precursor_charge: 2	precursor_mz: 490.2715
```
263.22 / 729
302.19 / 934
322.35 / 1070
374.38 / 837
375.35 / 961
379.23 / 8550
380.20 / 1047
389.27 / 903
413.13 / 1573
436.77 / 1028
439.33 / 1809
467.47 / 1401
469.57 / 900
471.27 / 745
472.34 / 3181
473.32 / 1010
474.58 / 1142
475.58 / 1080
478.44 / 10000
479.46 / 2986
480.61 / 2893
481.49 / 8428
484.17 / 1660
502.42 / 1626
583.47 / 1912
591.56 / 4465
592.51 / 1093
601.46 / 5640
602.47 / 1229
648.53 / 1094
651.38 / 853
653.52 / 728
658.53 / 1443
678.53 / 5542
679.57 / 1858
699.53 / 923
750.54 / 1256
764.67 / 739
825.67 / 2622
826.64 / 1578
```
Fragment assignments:
322.35 → y2
379.23 → y3
478.44 → y4
591.56 → y5
678.53 → y6
825.67 → y7
302.19 → b3
389.27 → b4
502.42 → b5
601.46 → b6
658.53 → b7
583.47 → b6-H2O
481.49 → prec-H2O++
380.20 → y3 isotope
479.46 → y4 isotope
592.51 → y5 isotope
602.47 → b6 isotope
679.57 → y6 isotope
826.64 → y7 isotope
Peptide: GPFSLVGFR (0.99)
Modifications: none | Molecular formula: C47H70N12O11 | Theoretical neutral mass: 978.5287 Da | Error: -0.3 ppm | Measured neutral mass: 978.528 Da | Order not fixed by the main ion series: G1-P2, F8-R9

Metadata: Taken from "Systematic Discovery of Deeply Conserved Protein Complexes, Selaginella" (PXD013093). Taxonomy: Selaginella moellendorffii. Experimental condition: run type: fraction series; material: green tissue; extract: native protein extract, size exclusion chromatography; fraction: SEC fraction 06. Digest: trypsin. Spectra were acquired on Orbitrap Fusion Lumos. Fragment m/z values are accurate only to about 0.5.